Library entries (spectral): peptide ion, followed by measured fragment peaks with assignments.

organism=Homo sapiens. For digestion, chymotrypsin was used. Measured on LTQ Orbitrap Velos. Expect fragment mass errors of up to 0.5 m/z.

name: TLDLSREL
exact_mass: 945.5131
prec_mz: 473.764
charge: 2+
mz_array: [166.12,185.15,187.19,213.19,215.17,270.28,330.30,342.38,377.37,383.76,391.45,408.32,443.32,450.55,451.43,455.20,456.18,465.08,465.80,496.42,504.32,539.02,594.60,595.47,603.55,604.41,614.01,617.39,660.15,661.02,668.37,678.43,732.50,733.46,764.48,765.45,766.57,781.45,782.44,815.58]
intensity_array: [103,45,182,47,169,46,96,82,51,51,74,48,76,166,82,66,91,770,97,85,164,46,103,60,889,209,94,140,196,64,52,135,999,120,116,48,83,465,138,70]
ion: [null,null,"a2",null,"b2",null,"b3",null,null,null,null,"b7(2+)","b4",null,null,null,null,"precursor-H2O(2+)",null,null,"y4",null,null,null,null,null,null,"y5",null,null,"b6-H2O",null,"y6","y6 isotope",null,null,null,null,null,"b7"]
Confidence: 99%

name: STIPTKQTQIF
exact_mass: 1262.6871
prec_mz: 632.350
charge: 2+
mz_array: [279.29,284.24,302.30,327.33,397.33,424.29,481.92,484.47,493.37,499.32,500.30,501.30,527.36,532.04,535.82,537.34,538.47,540.97,541.92,549.90,567.12,609.55,610.52,613.50,614.55,615.38,622.66,623.54,756.60,765.53,772.62,797.52,798.50,840.56,857.58,962.63,963.62,985.61,986.59,1098.62]
intensity_array: [74,125,34,75,44,51,677,84,167,35,63,52,73,147,143,42,186,499,68,999,46,40,33,67,156,41,88,290,32,58,56,127,45,37,51,479,158,307,114,32]
ion: ["y2","b3-H2O","b3",null,null,null,"y8(2+)","b9-H2O(2+)","b9(2+)",null,"b5",null,null,null,null,null,"y9(2+)",null,null,"b10(2+)",null,null,null,null,null,null,null,"precursor-H2O(2+)","b7",null,null,null,null,"b8-NH3","b8","y8","y8 isotope","b9","b9 isotope","b10"]
Confidence: 99%

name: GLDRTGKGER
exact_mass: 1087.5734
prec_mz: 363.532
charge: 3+
mz_array: [143.13,171.11,175.13,268.64,281.13,281.87,286.25,306.40,307.05,324.21,326.30,328.47,341.17,343.02,344.56,345.43,346.46,348.00,348.97,352.06,354.15,355.03,355.89,357.66,358.39,402.44,443.05,451.14,451.83,457.83,459.92,460.83,466.83,471.00,478.66,479.45,484.66,487.43,558.30,600.30]
intensity_array: [98,47,61,223,149,49,45,35,47,42,58,55,54,54,129,78,53,60,145,107,207,178,36,602,62,395,33,119,39,38,999,68,52,51,40,50,34,56,91,32]
ion: ["a2","b2","y1","y7(3+)",null,null,null,null,null,"y6(2+)",null,null,null,null,"y9(3+)",null,null,null,null,null,null,null,null,"precursor-H2O(3+)",null,"y7(2+)",null,"y8-H2O(2+) or y8-NH3(2+)",null,"b9(2+)","y8(2+)",null,null,null,null,null,null,null,null,"b6"]
Confidence: 99%

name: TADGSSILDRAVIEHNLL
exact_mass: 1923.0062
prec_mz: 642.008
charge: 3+
mz_array: [510.36,545.79,559.79,560.98,576.01,577.14,589.12,592.14,592.82,593.88,597.71,598.71,604.00,615.82,621.11,623.45,624.29,625.31,626.42,627.39,630.11,630.98,632.64,633.58,722.27,738.47,747.21,790.75,811.21,819.24,820.00,840.67,867.81,868.68,869.82,876.78,877.53,897.27,898.06,912.30]
intensity_array: [24,23,35,27,44,35,67,25,36,41,57,94,25,24,53,38,51,47,23,25,57,36,72,56,25,38,48,36,41,142,29,38,88,32,35,999,203,185,65,44]
ion: [null,null,null,null,null,null,null,null,null,null,null,"b17(3+)",null,null,null,null,null,null,null,null,null,null,null,null,null,"y6",null,null,null,"y15(2+)",null,null,"y16-H2O(2+) or y16-NH3(2+)",null,null,"y16(2+)",null,"b17(2+)",null,null]
Confidence: 99%